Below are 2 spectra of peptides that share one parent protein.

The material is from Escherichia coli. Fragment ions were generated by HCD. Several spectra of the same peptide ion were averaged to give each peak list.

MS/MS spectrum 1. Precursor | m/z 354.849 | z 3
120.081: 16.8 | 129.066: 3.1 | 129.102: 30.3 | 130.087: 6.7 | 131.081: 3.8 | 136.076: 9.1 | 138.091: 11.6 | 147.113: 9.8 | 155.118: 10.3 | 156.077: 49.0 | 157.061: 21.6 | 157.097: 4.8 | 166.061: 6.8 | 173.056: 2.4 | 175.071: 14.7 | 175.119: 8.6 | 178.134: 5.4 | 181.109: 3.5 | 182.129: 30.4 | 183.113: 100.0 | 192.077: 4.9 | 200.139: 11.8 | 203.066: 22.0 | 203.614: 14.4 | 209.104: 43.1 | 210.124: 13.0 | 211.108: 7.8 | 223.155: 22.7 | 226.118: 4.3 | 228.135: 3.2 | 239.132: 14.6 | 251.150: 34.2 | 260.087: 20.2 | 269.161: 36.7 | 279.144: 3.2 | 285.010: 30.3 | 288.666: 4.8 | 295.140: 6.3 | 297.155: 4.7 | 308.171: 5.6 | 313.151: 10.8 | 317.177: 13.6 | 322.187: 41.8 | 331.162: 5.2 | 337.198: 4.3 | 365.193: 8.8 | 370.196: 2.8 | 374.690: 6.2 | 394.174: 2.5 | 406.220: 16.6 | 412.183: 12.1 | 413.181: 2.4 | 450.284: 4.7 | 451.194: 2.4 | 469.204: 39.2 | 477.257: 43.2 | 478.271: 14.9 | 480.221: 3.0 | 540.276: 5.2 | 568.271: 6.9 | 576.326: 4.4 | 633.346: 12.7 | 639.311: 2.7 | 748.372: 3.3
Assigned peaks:
156.077	y1
269.161	y2
406.220	y3
203.614	y3^2+
477.257	y4
239.132	y4^2+
576.326	y5
288.666	y5^2+
633.346	y6
317.177	y6^2+
748.372	y7
374.690	y7^2+
279.144	y8^3+
228.135	b2
251.150	y2-H2O
210.124	b2-H2O
211.108	b2-NH3
297.155	b3-H2O
412.183	b4-H2O
469.204	b5-H2O
568.271	b6-H2O
639.311	b7-H2O
200.139	a2
260.087	SDG internal
308.171	VAH internal
322.187	AHI internal
365.193	GVAH internal
413.181	b4-H2O M+1
Best hit: QVSDGVAHIH
Probability correct: 0.99

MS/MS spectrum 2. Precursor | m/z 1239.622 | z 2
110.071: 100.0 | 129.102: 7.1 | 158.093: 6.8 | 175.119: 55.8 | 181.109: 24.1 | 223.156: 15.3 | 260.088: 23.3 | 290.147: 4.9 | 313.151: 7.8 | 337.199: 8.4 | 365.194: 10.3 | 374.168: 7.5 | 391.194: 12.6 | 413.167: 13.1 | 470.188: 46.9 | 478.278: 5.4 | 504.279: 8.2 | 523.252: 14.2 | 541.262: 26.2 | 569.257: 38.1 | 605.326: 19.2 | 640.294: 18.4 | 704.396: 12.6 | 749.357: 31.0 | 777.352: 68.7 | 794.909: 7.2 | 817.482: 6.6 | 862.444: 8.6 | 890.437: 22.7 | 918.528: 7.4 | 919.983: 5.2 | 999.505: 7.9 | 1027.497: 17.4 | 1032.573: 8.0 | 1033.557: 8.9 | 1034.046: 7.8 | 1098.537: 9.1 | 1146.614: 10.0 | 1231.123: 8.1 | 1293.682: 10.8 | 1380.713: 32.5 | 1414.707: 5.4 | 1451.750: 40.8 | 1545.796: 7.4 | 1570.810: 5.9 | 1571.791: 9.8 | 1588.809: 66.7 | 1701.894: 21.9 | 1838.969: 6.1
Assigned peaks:
175.119	y1
290.147	y2
391.194	y3
504.279	y4
605.326	y5
704.396	y6
817.482	y7
918.528	y8
1032.573	y9
1146.614	y10
1293.682	y11
1380.713	y12
1451.750	y13
1588.809	y14
794.909	y14^2+
1701.894	y15
1838.969	y16
919.983	y16^2+
413.167	b4
470.188	b5
569.257	b6
640.294	b7
777.352	b8
890.437	b9
1027.497	b10
1098.537	b11
158.093	y1-NH3
374.168	y3-NH3
1570.810	y14-H2O
1571.791	y14-NH3
541.262	b11-NH3^2+
749.357	a8
862.444	a9
999.505	a10
260.088	SDG internal
365.194	GVAH internal
110.071	imm(H)
Best hit: Q(-17.03)VSDGVAHIHASFNNTIVTITDR
Probability correct: 0.99

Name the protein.
Small ribosomal subunit protein uS11 (rpsK, P0A7R9).

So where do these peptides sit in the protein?
QVSDGVAHIH (15-24), QVSDGVAHIHASFNNTIVTITDR (15-37).

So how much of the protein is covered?
That is 23 of 129 residues, so 18%.